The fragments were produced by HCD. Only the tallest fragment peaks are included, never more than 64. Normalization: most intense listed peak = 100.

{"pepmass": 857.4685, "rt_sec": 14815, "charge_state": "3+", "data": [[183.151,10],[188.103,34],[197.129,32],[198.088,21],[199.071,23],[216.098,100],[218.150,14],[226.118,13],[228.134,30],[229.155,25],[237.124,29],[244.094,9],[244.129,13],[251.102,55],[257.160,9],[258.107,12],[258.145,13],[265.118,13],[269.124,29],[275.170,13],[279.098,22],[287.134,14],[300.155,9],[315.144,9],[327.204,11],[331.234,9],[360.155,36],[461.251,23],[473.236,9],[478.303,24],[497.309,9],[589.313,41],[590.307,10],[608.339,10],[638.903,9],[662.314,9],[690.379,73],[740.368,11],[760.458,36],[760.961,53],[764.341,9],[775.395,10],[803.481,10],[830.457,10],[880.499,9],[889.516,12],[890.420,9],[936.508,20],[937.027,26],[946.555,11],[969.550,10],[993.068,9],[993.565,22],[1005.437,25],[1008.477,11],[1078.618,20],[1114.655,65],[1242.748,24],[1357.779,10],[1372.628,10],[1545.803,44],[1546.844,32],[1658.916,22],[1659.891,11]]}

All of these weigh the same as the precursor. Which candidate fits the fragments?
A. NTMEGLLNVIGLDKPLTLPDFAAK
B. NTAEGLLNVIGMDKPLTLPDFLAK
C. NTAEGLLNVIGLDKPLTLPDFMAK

Option B.

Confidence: 0.99
Peak annotations: 188.103 -> a2 | 198.088 -> b2-H2O | 199.071 -> b2-NH3 | 216.098 -> b2 | 218.150 -> y2 | 258.107 -> internal AEG | 269.124 -> b3-H2O | 287.134 -> b3 | 300.155 -> internal EGL | 327.204 -> internal LNV | 331.234 -> y3 | 360.155 -> internal PDF | 478.303 -> y4 | 690.379 -> y6 | 803.481 -> y7 | 936.508 -> y17²⁺ | 993.068 -> y18²⁺ | 1114.655 -> y10 | 1242.748 -> y11 | 1357.779 -> y12 | 1658.916 -> y15